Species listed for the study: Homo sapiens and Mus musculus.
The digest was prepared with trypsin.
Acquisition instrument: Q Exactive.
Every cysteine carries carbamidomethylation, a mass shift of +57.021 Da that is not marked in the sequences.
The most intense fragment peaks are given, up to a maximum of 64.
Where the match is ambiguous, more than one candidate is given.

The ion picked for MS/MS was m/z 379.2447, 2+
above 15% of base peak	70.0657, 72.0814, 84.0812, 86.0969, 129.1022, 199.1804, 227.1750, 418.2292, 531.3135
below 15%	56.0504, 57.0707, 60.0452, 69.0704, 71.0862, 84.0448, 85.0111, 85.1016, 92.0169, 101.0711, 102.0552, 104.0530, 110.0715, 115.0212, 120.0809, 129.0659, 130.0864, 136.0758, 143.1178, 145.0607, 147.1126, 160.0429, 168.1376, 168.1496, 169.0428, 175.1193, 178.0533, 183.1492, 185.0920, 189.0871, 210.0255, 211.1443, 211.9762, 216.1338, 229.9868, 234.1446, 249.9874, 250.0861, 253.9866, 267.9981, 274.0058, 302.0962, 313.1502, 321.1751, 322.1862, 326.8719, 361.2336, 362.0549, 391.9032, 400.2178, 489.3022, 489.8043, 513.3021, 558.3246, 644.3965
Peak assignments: 147.1126 is y1, 234.1446 is y2, 321.1751 is y3, 418.2292 is y4, 531.3135 is y5, 644.3965 is y6, 227.1750 is b2, 129.1022 is y1-H2O, 130.0864 is y1-NH3, 216.1338 is y2-H2O, 400.2178 is y4-H2O, 513.3021 is y5-H2O, 199.1804 is a2, 183.1492 is internal LP-CO, 185.0920 is internal PS, 211.1443 is internal LP, 60.0452 is immonium S, 70.0657 is immonium P, 84.0812 is immonium K-NH3, 86.0969 is immonium L/I
Hits:
  LLLPSSK - 99%
Mods: none
Calculated mass: 756.4745 Da
Precursor mass error: +0.4 ppm
Cleavages seen: 6 of 6
Protein match: Bifunctional 3'-5' exonuclease/ATP-dependent helicase WRN (WRN, Q14191)
Protein positions: 1074-1080
Neutral mass: 756.475 Da